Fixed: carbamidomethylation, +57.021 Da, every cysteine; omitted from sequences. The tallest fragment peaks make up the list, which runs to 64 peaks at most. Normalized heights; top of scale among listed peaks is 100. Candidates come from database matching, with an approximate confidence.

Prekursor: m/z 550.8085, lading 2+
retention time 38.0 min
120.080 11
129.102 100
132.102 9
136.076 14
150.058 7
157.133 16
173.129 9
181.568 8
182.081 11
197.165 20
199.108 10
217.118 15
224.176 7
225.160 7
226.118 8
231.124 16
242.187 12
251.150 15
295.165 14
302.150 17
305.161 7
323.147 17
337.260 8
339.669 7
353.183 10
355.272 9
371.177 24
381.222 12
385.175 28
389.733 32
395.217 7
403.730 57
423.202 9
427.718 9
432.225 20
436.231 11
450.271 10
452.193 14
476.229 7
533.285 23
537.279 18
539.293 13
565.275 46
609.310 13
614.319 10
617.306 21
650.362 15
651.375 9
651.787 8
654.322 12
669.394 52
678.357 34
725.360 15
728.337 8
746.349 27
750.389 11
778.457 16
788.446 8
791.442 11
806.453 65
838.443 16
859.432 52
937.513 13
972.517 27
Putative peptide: KLIEGGAHIY
ID confidence: high
PTMs: none | Precursor error: -0.1 ppm | Explained intensity: 39% | Backbone bonds with an ion: 7 of 9 | Protein: NADPH--cytochrome P450 reductase (POR, P16435) | Taxon: Homo sapiens | Residues the ladder does not order: G5-A7
Interpreted peaks: 806.453 is b8 | 403.730 is b8^2 | 669.394 is b7 | 859.432 is y8 | 746.349 is y7 | 972.517 is y9 | 617.306 is y6 | 432.225 is y3 | 323.147 is GGAH internal | 778.457 is a8 | 295.165 is y2 | 136.076 is Y immonium | 242.187 is b2 | 182.081 is y1 | 355.272 is b3 | 337.260 is b3-H2O | 728.337 is y7-H2O | 788.446 is b8-H2O | 225.160 is b2-NH3 | 224.176 is b2-H2O | 395.217 is b8-NH3^2

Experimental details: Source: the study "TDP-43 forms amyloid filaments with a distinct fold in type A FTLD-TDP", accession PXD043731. The specimen is from Homo sapiens. Protein digestion was performed with chymotrypsin. Mass spectrometer Orbitrap Eclipse, fragmentation HCD.